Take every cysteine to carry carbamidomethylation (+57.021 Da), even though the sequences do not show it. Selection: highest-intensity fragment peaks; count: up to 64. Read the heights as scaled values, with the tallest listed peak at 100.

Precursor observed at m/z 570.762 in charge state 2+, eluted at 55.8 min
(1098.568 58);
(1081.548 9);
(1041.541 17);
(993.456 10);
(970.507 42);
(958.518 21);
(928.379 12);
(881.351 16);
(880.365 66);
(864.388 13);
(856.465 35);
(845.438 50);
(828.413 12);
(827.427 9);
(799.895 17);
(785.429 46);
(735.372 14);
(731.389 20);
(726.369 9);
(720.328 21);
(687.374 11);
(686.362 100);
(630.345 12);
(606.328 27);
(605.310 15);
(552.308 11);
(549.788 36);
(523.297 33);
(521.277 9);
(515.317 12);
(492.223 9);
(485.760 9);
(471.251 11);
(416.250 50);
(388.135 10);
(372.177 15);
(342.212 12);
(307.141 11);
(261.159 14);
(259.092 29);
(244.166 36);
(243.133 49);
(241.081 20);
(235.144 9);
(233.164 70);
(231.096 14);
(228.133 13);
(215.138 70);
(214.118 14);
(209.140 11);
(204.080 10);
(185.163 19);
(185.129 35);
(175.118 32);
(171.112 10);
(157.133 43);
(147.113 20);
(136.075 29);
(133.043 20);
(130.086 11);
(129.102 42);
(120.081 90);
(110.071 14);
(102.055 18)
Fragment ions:
y1 +K: 147.113
y2 +C: 307.141
y4 +NA: 492.223
y5 +L: 605.310
y6 +D: 720.328
y7 +C: 880.365
y8 +L: 993.456
b2 +FL: 261.159
y1-18: 129.102
y1-17: 130.086
a2: 233.164
imm F: 120.081
imm C(cam): 133.043
Candidates, best first:
1. FLCDLNACK, probability 0.99
Formula: C48H77N13O15S2
Monoisotopic mass: 1139.5104 Da
Matched intensity: 25%
Backbone bonds with an ion: 7 of 8
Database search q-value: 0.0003
Stretches of unproven order: N6-A7
Probably mixed in: IEEELGANAVYGYKR/3 at m/z 571.29, with y1 175.118, b2 243.133, b3 372.177, y4 523.297, y5 686.362, y6 785.429, y7 856.465, y8 970.507, y9 1041.541, y10 1098.568

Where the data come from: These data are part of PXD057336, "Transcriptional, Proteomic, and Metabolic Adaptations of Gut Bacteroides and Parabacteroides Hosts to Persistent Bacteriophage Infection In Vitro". The digest was prepared with trypsin. Recorded with HCD fragmentation (instrument: Orbitrap Exploris 480).